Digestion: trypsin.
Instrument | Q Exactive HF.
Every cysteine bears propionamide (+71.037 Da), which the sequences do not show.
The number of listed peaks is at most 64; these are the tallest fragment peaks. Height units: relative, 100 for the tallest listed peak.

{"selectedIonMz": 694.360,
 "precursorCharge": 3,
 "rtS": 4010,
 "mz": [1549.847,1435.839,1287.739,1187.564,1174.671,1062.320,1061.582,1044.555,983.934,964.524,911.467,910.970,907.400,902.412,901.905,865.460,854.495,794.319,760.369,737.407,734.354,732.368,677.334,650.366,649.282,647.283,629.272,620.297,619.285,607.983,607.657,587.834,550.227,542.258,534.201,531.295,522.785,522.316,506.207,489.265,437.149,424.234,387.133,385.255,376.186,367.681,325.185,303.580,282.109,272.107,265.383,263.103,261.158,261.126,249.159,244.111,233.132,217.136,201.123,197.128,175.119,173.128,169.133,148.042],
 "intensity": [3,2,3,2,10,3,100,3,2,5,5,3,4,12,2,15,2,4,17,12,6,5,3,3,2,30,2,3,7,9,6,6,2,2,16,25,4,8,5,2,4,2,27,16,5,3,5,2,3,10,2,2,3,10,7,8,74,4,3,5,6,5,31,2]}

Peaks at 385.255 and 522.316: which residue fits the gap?
The gap comes to 137.061. The residue that fits is histidine (H), residue mass 137.059.

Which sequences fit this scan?
1. M[Oxidation]IPCDFLIPVQSQHPIR (near certain, 99%)

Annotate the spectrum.
y1	175.119
y3	385.255
y4	522.316
y5	650.366
y6	737.407
y7	865.460
y8	964.524
y9	1061.582
y9++	531.295
y10	1174.671
y10++	587.834
y11	1287.739
y13	1549.847
y15++	910.970
y15+++	607.657
b2	261.126
b6	794.319
b7	907.400
y7-H2O++	424.234
y9-NH3	1044.555
y9-NH3++	522.785
b2-CH4SO	197.128
a2	233.132
int(PC-CO)	244.111
int(FL)	261.158
int(DF)	263.103
int(PC)	272.107
int(PVQ)	325.185
int(DFL)	376.186
int(PCD)	387.133
int(CDF)	437.149
int(PCDF)	534.201
int(PCDFL)	647.283
int(PVQSQH)	677.334
int(PCDFLI)	760.369
y15++ iso1	911.467